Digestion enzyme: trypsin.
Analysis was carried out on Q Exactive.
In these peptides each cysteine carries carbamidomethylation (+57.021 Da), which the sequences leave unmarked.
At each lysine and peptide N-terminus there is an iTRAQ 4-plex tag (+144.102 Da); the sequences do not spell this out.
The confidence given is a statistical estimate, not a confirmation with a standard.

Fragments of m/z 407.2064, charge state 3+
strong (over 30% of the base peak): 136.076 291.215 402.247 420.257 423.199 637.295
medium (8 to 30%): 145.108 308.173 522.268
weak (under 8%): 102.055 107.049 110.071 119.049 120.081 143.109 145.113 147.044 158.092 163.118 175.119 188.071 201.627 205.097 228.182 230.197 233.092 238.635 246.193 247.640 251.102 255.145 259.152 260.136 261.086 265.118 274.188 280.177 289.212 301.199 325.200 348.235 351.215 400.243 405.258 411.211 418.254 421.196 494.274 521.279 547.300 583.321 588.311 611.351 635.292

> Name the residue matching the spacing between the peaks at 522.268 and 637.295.
A residue mass of 115.027, that of aspartate (D), matches the observed gap of 115.027.

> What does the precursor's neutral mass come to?
Taking the proton mass 1.00728 off the m/z and then multiplying by 3 gives 1218.597 Da.

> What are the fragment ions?
y1 +K at 291.215; y2 +E at 420.257; y3 +Y at 583.321; b1 +Y at 308.173; b2 +D at 423.199; b3 +V at 522.268; b4 +D at 637.295; y1-NH3 at 274.188; y2-H2O at 402.247; y2-H2O++ at 201.627; a1 at 280.177; a3 at 494.274; imm. E at 102.055; imm. Y at 136.076; tag ion at 145.108

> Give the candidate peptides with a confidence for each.
1. YDVDYEK (prob. 99%)

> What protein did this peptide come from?
Protein disulfide-isomerase A3 (Pdia3, P27773), residues 265 to 271.

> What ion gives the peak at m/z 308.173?
Ion: b1. m/z: 308.173. Corresponds to the first residue (Y), charge 1+.

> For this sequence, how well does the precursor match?
The m/z should be 407.2077 in theory, so the error is -3.1 ppm.

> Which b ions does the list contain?
b1, b2, b3 and b4.